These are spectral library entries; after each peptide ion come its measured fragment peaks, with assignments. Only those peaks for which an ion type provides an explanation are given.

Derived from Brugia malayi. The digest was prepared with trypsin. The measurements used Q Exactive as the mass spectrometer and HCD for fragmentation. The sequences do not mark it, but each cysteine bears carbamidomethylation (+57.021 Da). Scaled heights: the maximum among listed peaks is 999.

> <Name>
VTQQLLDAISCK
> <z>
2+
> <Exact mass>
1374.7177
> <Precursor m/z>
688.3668
Ion m/z,height,annotation
101.071,552,Q immonium
129.102,335,y1-H2O
130.086,217,y1-NH3
147.113,359,y1
173.128,480,a2
183.112,345,b2-H2O
201.123,374,b2
212.102,165,internal-TQ-H2O
229.118,262,internal-LD
230.113,287,internal-TQ
248.069,202,internal-SC
254.149,174,internal-AIS-H2O
257.124,246,internal-QQ
272.160,151,internal-AIS
300.155,283,internal-LDA
307.143,492,y2
311.171,256,b3-H2O
342.201,184,internal-LLD
358.172,146,internal-TQQ
394.174,999,y3
507.258,233,y4
578.295,332,y5
579.301,347,y10-H2O 2+
588.308,146,y10 2+
693.322,567,y6
806.405,694,y7
919.490,479,y8
1030.524,144,y9-NH3
1047.548,283,y9
Confidence: almost certain

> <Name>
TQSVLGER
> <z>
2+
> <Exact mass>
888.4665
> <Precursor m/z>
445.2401
Ion m/z,height,annotation
101.071,75,Q immonium
102.055,76,E immonium
112.087,67,R-NH3 immonium
158.092,154,y1-NH3
159.075,55,internal-GE-CO
159.112,159,internal-SV-CO
175.118,390,y1
187.070,73,internal-GE
187.107,88,internal-SV
212.102,56,b2-H2O
213.086,54,b2-NH3
230.112,352,b2
299.133,84,b3-H2O
344.154,109,y3-NH3
361.181,242,y3
385.709,52,y7-H2O 2+
457.237,80,y4-NH3
474.264,323,y4
573.332,179,y5
660.364,999,y6
771.396,93,y7-NH3
Confidence: almost certain

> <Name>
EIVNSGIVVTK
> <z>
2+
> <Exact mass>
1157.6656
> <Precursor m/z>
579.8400
Ion m/z,height,annotation
102.055,104,a1
129.102,233,y1-H2O
130.086,133,y1-NH3
147.112,209,y1
173.128,107,internal-VT-CO
201.123,84,internal-VT
202.081,244,internal-NS
214.118,138,internal-VN
215.138,999,a2
225.122,106,b2-H2O
230.149,87,y2-H2O
243.133,276,b2
248.159,291,y2
258.143,129,internal-SGI
259.102,171,internal-NSG
270.180,68,internal-GIV
324.190,60,b3-H2O
347.227,202,y3
357.211,74,internal-SGIV
372.186,123,internal-NSGI
446.295,162,y4
616.400,144,y6
703.432,192,y7
800.449,68,y8-NH3
817.474,358,y8
916.542,277,y9
Confidence: almost certain

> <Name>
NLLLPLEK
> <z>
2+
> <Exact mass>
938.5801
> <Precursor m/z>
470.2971
Ion m/z,height,annotation
102.055,41,E immonium
129.102,227,y1-H2O
130.086,133,y1-NH3
147.112,157,y1
183.149,439,internal-LP-CO
199.180,111,internal-LL-CO
200.139,999,a2
211.144,346,internal-LP
227.175,78,internal-LL
228.134,202,b2
243.133,37,internal-LE
258.144,296,y2-H2O
276.155,210,y2
324.226,45,internal-LLP
340.186,204,internal-PLE
341.217,117,b3
389.238,105,y3
453.269,108,internal-LPLE
468.281,40,y4-H2O
486.291,643,y4
581.364,40,y5-H2O
599.374,240,y5
712.458,409,y6
Confidence: almost certain

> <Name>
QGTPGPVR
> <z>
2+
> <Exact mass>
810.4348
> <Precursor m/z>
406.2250
Ion m/z,height,annotation
112.087,118,R-NH3 immonium
158.092,374,a2
168.076,367,b2-H2O
169.060,131,b2-NH3
175.118,862,y1
259.139,161,a3
263.160,429,y5 2+
269.124,135,b3-H2O
270.107,148,b3-NH3
371.239,246,y3
397.218,437,precursor-H2O 2+
411.233,113,y4-NH3
428.260,640,y4
525.313,999,y5
Confidence: almost certain

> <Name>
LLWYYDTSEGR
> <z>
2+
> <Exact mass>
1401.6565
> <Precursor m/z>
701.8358
Ion m/z,height,annotation
102.055,59,E immonium
136.075,315,Y immonium
158.092,122,y1-NH3
159.091,999,W immonium
171.076,75,internal-TS-H2O
175.118,138,y1
189.086,52,internal-TS
199.180,294,a2
217.081,53,internal-DT
227.174,121,b2
232.139,175,y2
322.154,176,internal-WY-CO
350.149,58,internal-WY
413.252,90,b3
448.213,67,y4
549.261,292,y5
588.749,78,y9 2+
664.286,173,y6
827.350,484,y7
990.412,343,y8
1176.492,217,y9
Confidence: almost certain